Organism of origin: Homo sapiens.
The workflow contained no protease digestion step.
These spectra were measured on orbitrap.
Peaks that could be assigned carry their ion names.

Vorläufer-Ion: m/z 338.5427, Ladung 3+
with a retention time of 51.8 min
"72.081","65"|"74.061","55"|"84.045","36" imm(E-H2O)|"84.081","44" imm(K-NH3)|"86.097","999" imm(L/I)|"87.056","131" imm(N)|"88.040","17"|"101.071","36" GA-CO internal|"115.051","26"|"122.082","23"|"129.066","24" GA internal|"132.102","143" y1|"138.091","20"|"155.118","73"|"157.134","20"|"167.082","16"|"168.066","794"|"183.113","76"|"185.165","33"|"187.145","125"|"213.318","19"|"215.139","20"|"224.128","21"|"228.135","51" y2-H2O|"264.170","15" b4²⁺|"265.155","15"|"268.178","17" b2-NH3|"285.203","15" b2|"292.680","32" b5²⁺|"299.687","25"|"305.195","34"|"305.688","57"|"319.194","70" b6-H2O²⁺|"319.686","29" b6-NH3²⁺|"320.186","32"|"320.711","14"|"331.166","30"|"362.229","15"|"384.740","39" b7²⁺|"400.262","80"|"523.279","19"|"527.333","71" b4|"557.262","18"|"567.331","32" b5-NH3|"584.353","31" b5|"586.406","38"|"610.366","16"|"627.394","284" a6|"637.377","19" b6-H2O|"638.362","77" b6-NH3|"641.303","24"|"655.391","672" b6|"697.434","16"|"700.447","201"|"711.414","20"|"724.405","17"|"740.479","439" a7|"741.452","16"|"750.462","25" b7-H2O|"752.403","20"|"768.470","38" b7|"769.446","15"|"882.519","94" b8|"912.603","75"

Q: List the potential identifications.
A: {"KRIEGALNL": "confident, 99%"}